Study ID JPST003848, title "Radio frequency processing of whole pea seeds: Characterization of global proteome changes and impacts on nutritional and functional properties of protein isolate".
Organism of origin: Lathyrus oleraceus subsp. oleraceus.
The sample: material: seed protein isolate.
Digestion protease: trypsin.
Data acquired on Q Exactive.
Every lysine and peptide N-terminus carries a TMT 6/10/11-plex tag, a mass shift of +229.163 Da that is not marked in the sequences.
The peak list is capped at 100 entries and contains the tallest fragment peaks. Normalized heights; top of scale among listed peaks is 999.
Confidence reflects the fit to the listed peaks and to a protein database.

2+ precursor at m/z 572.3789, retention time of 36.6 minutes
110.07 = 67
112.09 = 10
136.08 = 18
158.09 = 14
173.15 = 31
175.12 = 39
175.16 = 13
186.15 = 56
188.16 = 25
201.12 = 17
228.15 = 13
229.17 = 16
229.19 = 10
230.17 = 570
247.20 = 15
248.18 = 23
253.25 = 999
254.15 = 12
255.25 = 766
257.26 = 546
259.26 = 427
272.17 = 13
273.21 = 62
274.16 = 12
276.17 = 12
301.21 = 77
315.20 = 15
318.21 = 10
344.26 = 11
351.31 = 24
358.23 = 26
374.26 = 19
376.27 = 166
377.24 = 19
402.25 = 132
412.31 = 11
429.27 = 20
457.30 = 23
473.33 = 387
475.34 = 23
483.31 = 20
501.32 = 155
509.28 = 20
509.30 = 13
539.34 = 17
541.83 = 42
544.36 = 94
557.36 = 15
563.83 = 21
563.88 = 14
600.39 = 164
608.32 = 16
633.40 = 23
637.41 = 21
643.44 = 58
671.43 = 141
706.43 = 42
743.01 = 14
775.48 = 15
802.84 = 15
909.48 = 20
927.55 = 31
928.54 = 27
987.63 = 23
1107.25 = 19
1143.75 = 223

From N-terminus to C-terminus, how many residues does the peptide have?
7 residues.

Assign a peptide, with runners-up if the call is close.
1. ATVVAPK - firm

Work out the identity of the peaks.
  230.17 cleaved tag
  473.33 y2
  1143.75 parent
  376.27 y1
  600.39 b4
  501.32 b3
  671.43 b5
  402.25 b2
  544.36 y3
  301.21 b1
  273.21 a1
  643.44 y4
  483.31 b3-H2O
  374.26 a2

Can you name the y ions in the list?
y1, y2, y3 and y4.